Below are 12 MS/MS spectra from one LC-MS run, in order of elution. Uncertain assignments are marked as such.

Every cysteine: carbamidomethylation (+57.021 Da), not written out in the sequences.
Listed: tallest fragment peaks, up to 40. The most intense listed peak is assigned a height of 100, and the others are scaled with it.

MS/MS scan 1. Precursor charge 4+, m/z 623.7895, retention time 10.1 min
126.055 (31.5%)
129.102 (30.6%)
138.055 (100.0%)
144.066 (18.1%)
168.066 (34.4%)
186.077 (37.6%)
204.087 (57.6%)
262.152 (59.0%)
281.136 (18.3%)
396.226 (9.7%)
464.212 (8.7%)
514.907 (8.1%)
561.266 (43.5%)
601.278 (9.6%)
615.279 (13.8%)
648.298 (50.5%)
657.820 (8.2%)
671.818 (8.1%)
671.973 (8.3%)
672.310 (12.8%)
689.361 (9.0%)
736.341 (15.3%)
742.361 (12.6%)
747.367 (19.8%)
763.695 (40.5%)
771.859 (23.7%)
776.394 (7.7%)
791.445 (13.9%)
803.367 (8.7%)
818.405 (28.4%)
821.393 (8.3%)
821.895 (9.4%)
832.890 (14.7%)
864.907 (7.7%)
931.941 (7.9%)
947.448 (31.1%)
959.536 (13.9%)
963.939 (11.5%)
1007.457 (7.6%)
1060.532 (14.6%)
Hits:
* KFSPSHSSM(+15.99)SHLEAVSPSDSR + O-linked sugar of composition HexNAc1 (+203.079 Da) (site open) - probable
Matched peaks: 138.055 (HexNAc fragment oxonium), 262.152 (y2), 204.087 (HexNAc oxonium), 648.298 (y6), 561.266 (y5), 763.695 (Y0^3), 186.077 (HexNAc-H2O oxonium), 168.066 (HexNAc-2H2O oxonium), 947.448 (y9), 818.405 (y8), 771.859 (b14^2), 747.367 (y7), 281.136 (y5^2), 144.066 (HexNAc fragment oxonium), 736.341 (b13^2), 1060.532 (y10), 615.279 (b11^2), 672.310 (y19^3 13C), 963.939 (y18^2), 821.895 (b15^2 13C), 803.367 (y15^2), 464.212 (y4), 671.973 (y19^3), 821.393 (b15^2), 671.818 (b12^2), 514.907 (b14^3), 931.941 (y18-CH4SO^2), 864.907 (b16^2), 1007.457 (y19^2)

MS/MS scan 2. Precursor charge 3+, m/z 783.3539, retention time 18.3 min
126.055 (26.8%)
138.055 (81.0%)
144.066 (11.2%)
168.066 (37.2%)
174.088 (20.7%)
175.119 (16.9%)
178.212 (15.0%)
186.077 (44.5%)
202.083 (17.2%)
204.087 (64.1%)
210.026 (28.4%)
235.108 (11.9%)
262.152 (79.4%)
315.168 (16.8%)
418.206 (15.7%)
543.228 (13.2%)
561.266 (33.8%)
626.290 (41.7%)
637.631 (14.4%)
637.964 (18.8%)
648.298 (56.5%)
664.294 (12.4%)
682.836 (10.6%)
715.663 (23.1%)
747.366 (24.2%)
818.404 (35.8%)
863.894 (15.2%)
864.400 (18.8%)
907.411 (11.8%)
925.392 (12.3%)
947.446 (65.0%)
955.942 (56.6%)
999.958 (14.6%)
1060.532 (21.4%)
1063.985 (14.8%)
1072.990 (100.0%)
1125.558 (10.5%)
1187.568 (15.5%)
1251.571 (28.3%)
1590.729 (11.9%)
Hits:
* FSPSHSSMSHLEAVSPSDSR with O-linked sugar of composition HexNAc1 (+203.079 Da) (unlocalised) - probable
Matched peaks: 1072.990 (Y0^2), 138.055 (HexNAc fragment oxonium), 262.152 (y2), 947.446 (y9), 204.087 (HexNAc oxonium), 955.942 (y18^2), 648.298 (y6), 186.077 (HexNAc-H2O oxonium), 168.066 (HexNAc-2H2O oxonium), 818.404 (y8), 561.266 (y5), 747.366 (y7), 715.663 (Y0^3), 1060.532 (y10), 637.964 (y18^3 13C), 864.400 (y16^2 13C), 175.119 (y1), 863.894 (y16^2), 637.631 (y18^3), 543.228 (b10^2), 664.294 (b12^2), 235.108 (b2), 907.411 (y17^2), 144.066 (HexNAc fragment oxonium)

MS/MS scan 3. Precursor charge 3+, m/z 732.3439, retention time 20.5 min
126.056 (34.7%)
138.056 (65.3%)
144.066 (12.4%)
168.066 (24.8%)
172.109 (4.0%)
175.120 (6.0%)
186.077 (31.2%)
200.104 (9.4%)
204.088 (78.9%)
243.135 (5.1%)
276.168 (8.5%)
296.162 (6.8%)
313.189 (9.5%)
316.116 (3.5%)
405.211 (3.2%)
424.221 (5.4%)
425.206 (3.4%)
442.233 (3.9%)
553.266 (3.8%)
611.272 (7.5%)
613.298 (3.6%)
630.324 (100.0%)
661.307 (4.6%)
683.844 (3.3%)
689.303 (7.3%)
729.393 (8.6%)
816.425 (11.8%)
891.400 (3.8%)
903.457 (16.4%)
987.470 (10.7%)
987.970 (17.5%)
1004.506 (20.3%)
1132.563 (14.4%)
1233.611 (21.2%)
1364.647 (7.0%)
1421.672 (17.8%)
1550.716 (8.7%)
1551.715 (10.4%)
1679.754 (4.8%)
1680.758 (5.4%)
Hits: no reliable match

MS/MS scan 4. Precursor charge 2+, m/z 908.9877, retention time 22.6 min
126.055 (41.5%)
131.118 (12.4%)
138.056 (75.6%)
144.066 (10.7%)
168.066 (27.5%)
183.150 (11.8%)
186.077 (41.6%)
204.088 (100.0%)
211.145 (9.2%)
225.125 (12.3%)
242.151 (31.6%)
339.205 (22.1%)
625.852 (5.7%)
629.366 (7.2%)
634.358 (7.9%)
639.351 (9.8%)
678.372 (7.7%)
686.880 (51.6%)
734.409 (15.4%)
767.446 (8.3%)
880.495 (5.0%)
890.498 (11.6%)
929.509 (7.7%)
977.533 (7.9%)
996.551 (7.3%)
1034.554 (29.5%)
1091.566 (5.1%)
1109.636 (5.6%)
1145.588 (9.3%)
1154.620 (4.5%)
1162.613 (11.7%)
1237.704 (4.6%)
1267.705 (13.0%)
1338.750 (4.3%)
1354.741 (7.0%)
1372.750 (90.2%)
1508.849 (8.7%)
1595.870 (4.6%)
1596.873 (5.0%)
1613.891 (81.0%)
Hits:
* LQPLQGSGVKTQTGLS + O-linked sugar of composition HexNAc1 (+203.079 Da) (site open) - probable
Matched peaks: 204.088 (HexNAc oxonium), 1372.750 (y14), 1613.891 (Y0), 138.056 (HexNAc fragment oxonium), 686.880 (y14^2), 186.077 (HexNAc-H2O oxonium), 242.151 (b2), 1034.554 (y11), 168.066 (HexNAc-2H2O oxonium), 339.205 (b3), 734.409 (y7), 225.125 (b2-NH3), 183.150 (internal-PL-CO), 1162.613 (y12), 890.498 (y9), 144.066 (HexNAc fragment oxonium), 1145.588 (y12-NH3), 211.145 (internal-PL), 1508.849 (b15), 977.533 (y10), 678.372 (y14-NH3^2), 1354.741 (y14-H2O), 1109.636 (b11), 880.495 (b9), 1237.704 (b12), 1338.750 (b13)

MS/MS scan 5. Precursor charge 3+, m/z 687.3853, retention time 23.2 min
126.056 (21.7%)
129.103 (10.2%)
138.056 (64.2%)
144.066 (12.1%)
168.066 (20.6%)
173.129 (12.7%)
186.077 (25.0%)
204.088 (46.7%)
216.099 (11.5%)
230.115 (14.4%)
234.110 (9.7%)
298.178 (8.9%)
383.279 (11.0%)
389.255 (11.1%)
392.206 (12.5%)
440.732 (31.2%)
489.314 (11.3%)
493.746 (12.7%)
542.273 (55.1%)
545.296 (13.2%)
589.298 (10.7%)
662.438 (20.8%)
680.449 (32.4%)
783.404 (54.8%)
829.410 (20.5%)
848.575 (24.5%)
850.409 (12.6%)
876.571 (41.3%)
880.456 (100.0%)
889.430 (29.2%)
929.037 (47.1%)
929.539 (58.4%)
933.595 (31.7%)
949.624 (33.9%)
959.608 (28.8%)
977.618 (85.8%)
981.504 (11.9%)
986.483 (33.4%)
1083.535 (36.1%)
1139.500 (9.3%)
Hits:
* LLRPLSPVTPPPPNSGSK and O-linked sugar of composition HexNAc1 (+203.079 Da), position not fixed by the fragments - probable
Matched peaks: 880.456 (y9), 977.618 (b9), 138.056 (HexNAc fragment oxonium), 929.539 (Y0^2 13C), 783.404 (y8), 929.037 (Y0^2), 204.088 (HexNAc oxonium), 876.571 (b8), 949.624 (a9), 680.449 (b6), 440.732 (y9^2), 959.608 (b9-H2O), 186.077 (HexNAc-H2O oxonium), 848.575 (a8), 662.438 (b6-H2O), 168.066 (HexNAc-2H2O oxonium), 392.206 (y8^2), 144.066 (HexNAc fragment oxonium), 981.504 (y10), 489.314 (b9^2), 389.255 (b7^2), 383.279 (b3), 589.298 (y6), 129.103 (y1-H2O), 298.178 (internal-PLS)

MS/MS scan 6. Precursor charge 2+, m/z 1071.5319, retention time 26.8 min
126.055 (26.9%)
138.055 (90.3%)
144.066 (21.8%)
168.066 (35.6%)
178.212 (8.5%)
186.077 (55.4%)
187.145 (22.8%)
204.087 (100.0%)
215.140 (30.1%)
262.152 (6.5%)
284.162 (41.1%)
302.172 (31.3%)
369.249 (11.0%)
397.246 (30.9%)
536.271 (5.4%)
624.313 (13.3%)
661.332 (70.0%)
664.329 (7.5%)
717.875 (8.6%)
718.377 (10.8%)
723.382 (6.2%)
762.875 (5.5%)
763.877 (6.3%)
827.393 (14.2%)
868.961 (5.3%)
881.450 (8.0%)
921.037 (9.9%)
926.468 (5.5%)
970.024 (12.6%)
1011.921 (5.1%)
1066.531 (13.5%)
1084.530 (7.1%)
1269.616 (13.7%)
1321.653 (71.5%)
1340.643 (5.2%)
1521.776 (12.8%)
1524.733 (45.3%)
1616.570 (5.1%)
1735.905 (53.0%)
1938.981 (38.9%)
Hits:
* TISLPSAGQSAVYQASR with O-linked sugar of composition HexNAc2 (+406.159 Da) (unlocalised) - probable
Matched peaks: 204.087 (HexNAc oxonium), 138.055 (HexNAc fragment oxonium), 1321.653 (y13), 661.332 (y13^2), 186.077 (HexNAc-H2O oxonium), 1735.905 (Y0), 284.162 (b3-H2O), 1938.981 (Y1), 168.066 (HexNAc-2H2O oxonium), 302.172 (b3), 397.246 (b4-H2O), 215.140 (b2), 187.145 (a2), 144.066 (HexNAc fragment oxonium), 1066.531 (y10), 624.313 (y5), 1521.776 (y15), 718.377 (y14^2 13C), 717.875 (y14^2), 881.450 (y8), 262.152 (y2), 723.382 (y6)

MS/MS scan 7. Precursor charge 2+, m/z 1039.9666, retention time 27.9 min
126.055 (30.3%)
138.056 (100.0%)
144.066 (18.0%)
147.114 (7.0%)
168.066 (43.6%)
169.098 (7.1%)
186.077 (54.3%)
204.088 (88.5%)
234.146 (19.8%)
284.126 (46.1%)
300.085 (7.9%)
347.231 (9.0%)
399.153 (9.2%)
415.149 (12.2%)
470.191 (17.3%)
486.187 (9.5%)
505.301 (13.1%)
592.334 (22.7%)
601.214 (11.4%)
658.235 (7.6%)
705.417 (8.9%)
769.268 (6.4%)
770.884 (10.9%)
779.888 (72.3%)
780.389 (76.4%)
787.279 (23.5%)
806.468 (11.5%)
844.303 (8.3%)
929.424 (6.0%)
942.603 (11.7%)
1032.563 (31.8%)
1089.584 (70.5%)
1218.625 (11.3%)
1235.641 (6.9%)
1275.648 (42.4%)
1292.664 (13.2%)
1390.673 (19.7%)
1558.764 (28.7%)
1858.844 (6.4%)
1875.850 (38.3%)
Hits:
* DSDPADGEGPETLSSALSK with O-linked sugar of composition HexNAc1 (+203.079 Da); the site is not settled - probable
Matched peaks: 138.056 (HexNAc fragment oxonium), 204.088 (HexNAc oxonium), 780.389 (y16^2 13C), 779.888 (y16^2), 1089.584 (y11), 186.077 (HexNAc-H2O oxonium), 284.126 (internal-DPA), 168.066 (HexNAc-2H2O oxonium), 1275.648 (y13), 1875.850 (Y0), 1032.563 (y10), 1558.764 (y16), 787.279 (b8), 592.334 (y6), 234.146 (y2), 1390.673 (y14), 144.066 (HexNAc fragment oxonium), 470.191 (internal-PADGE), 505.301 (y5), 415.149 (b4), 806.468 (y8), 601.214 (b6), 1218.625 (y12), 770.884 (y16-H2O^2), 486.187 (b5), 399.153 (internal-DPAD), 347.231 (y3), 705.417 (y7), 844.303 (b9), 300.085 (b3-H2O), 658.235 (b7), 169.098 (internal-PA), 147.114 (y1), 769.268 (b8-H2O)

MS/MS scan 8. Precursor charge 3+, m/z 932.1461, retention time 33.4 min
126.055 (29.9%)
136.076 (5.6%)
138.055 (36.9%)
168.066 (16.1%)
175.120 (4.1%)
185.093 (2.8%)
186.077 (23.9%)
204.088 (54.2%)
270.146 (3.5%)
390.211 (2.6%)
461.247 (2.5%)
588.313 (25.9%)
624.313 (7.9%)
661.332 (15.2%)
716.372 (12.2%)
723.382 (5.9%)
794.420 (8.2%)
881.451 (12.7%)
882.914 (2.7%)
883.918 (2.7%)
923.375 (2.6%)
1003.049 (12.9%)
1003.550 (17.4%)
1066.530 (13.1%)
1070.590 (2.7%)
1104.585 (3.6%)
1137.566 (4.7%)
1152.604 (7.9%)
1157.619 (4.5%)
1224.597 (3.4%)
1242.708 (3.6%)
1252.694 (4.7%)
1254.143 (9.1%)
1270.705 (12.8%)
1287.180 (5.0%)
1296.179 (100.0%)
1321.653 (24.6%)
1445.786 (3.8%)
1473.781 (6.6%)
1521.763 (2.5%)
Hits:
* SSLPSDLRTISLPSAGQSAVYQASR and O-linked sugar of composition HexNAc1 (+203.079 Da), position not fixed by the fragments - probable
Matched peaks: 1296.179 (Y0^2), 204.088 (HexNAc oxonium), 138.055 (HexNAc fragment oxonium), 1321.653 (y13), 186.077 (HexNAc-H2O oxonium), 1003.550 (y19^2 13C), 168.066 (HexNAc-2H2O oxonium), 661.332 (y13^2), 1066.530 (y10), 1003.049 (y19^2), 1270.705 (b12), 881.451 (y8), 794.420 (y7), 624.313 (y5), 1152.604 (y22^2), 723.382 (y6), 136.076 (immonium Y), 1252.694 (b12-H2O), 1137.566 (y11), 1157.619 (b11), 175.120 (y1), 1242.708 (a12), 270.146 (b3-H2O), 1224.597 (y12), 185.093 (internal-PS), 1070.590 (b10), 461.247 (y4), 1521.763 (y15)

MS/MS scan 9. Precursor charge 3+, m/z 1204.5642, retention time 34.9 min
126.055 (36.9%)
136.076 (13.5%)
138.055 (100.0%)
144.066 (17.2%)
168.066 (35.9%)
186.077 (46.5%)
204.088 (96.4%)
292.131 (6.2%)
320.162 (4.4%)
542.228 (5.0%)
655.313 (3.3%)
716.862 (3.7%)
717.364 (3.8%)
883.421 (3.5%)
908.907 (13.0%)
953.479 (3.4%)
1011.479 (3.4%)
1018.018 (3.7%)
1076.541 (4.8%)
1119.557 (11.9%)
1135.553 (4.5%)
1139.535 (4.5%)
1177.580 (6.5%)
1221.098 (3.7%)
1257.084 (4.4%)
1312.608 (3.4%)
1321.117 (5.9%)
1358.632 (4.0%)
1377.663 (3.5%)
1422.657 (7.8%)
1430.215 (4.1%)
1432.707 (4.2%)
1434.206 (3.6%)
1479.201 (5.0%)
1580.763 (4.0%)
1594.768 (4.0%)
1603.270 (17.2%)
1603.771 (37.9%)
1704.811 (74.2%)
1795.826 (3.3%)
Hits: no reliable match

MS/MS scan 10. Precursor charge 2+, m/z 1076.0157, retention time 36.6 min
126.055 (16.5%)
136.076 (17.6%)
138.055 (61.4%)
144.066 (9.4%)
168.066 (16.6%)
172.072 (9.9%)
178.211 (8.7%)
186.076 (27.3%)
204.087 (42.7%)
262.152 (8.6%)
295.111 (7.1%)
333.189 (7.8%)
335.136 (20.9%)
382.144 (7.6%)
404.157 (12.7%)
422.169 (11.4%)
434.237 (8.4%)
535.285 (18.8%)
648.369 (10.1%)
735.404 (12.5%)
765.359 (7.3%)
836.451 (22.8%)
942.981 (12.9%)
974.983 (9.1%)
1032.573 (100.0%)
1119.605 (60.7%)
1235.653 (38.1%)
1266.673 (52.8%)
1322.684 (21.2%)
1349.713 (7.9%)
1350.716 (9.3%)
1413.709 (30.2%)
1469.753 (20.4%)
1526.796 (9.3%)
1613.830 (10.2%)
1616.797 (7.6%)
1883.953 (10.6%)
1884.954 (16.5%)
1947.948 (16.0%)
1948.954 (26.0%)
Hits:
* NGYSLM(+15.99)FSPVTSLTTASR, carrying O-linked sugar of composition HexNAc1 (+203.079 Da) at an undetermined site - probable
Matched peaks: 1032.573 (y10), 138.055 (HexNAc fragment oxonium), 1119.605 (y11), 1266.673 (y12), 204.087 (HexNAc oxonium), 1413.709 (y13), 186.076 (HexNAc-H2O oxonium), 1948.954 (Y0 13C), 836.451 (y8), 335.136 (b3), 535.285 (y5), 136.076 (immonium Y), 168.066 (HexNAc-2H2O oxonium), 1947.948 (Y0), 404.157 (b4-H2O), 735.404 (y7), 422.169 (b4), 1613.830 (y15), 648.369 (y6), 172.072 (b2), 144.066 (HexNAc fragment oxonium), 1350.716 (y13-CH4SO 13C), 1526.796 (y14), 262.152 (y2), 434.237 (y4), 1349.713 (y13-CH4SO), 333.189 (y3), 382.144 (internal-M(+15.99)FS), 765.359 (b7-CH4SO), 295.111 (internal-M(+15.99)F)

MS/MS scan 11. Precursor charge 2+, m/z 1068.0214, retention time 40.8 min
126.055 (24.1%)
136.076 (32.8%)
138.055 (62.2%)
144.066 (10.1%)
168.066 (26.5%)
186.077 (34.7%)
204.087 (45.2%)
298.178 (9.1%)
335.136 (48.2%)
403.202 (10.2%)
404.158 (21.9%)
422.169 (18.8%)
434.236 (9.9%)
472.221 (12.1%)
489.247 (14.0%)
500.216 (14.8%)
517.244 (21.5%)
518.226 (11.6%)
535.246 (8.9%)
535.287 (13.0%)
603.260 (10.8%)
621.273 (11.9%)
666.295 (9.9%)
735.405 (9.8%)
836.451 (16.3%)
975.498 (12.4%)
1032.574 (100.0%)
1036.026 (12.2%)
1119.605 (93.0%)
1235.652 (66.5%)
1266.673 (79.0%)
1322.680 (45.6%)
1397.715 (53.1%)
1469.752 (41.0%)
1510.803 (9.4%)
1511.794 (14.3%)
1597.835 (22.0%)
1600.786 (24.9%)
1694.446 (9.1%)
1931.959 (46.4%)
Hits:
* NGYSLMFSPVTSLTTASR and O-linked sugar of composition HexNAc1 (+203.079 Da), position not fixed by the fragments - probable
Matched peaks: 1032.574 (y10), 1119.605 (y11), 1266.673 (y12), 138.055 (HexNAc fragment oxonium), 1397.715 (y13), 335.136 (b3), 1931.959 (Y0), 204.087 (HexNAc oxonium), 186.077 (HexNAc-H2O oxonium), 136.076 (immonium Y), 168.066 (HexNAc-2H2O oxonium), 1597.835 (y15), 404.158 (b4-H2O), 517.244 (b5-H2O), 422.169 (b4), 836.451 (y8), 1511.794 (y14 13C), 535.287 (y5), 518.226 (b5-NH3), 144.066 (HexNAc fragment oxonium), 666.295 (b6), 434.236 (y4), 735.405 (y7), 1510.803 (y14), 298.178 (internal-PVT)

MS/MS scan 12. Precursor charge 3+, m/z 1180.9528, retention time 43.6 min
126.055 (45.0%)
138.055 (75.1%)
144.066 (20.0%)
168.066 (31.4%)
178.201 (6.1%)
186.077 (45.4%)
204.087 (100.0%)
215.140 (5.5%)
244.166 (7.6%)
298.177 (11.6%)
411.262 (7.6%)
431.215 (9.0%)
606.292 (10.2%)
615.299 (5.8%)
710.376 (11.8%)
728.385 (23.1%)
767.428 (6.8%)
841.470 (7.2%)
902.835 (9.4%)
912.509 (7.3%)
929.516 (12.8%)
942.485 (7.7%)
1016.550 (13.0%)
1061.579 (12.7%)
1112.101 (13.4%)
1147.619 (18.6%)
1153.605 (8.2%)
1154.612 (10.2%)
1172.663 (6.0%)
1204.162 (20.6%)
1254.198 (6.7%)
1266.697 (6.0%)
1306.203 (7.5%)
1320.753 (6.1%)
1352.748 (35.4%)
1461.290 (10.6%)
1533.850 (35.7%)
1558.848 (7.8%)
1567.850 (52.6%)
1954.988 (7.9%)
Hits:
* ITTDPTVLATTLNM(+15.99)LPGLIHSPLICTTPK and O-linked sugar of composition HexNAc2 (+406.159 Da), position not fixed by the fragments - probable
Matched peaks: 204.087 (HexNAc oxonium), 138.055 (HexNAc fragment oxonium), 1567.850 (Y0^2), 186.077 (HexNAc-H2O oxonium), 1533.850 (y14), 1352.748 (y25^2), 168.066 (HexNAc-2H2O oxonium), 728.385 (b7), 1204.162 (y22^2), 144.066 (HexNAc fragment oxonium), 1147.619 (y21^2), 1112.101 (y20^2), 1016.550 (y9), 929.516 (y8), 1061.579 (y19^2), 710.376 (b7-H2O), 298.177 (b3-H2O), 606.292 (y5), 1154.612 (y10 13C), 431.215 (b4), 1153.605 (y10), 244.166 (y2), 411.262 (internal-PTVL), 912.509 (b9), 841.470 (b8), 767.428 (y14^2), 1320.753 (y25-CH4SO^2), 1266.697 (y11), 215.140 (b2)

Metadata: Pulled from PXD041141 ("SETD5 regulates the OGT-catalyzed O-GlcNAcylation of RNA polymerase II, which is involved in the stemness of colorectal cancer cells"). Derived from Homo sapiens. The sample: strain: HEK293T; material: cells, anti-FLAG immunoprecipitate (SETD5 gel band); genotype: Flag-SETD5 and OGT overexpression; treatment: Thiamet-G (OGA inhibitor); extract: anti-FLAG immunoprecipitation, in-gel tryptic digest. Proteins were proteolysed with trypsin. Instrument used: Orbitrap Fusion Lumos. Fragmentation used: HCD.